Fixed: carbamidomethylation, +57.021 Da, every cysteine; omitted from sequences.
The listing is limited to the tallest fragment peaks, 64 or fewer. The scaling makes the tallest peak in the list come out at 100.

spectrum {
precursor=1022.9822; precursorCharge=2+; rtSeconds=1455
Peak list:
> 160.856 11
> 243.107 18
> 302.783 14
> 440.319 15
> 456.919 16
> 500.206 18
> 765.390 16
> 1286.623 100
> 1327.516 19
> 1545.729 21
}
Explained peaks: 1286.623 is y10 | 1545.729 is y12 +MK | 243.107 is b2 +NQ | 500.206 is b4 +EQ
Peptide call: NQEQMKPLEEKQEEER - low

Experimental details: Species sampled: Homo sapiens. Conditions of this sample: material: retinal pigment epithelium, organelle-enriched fraction; clinical group: early AMD (Minnesota Grading System stage 2). The digestion used trypsin. Recorded on Orbitrap Fusion Lumos.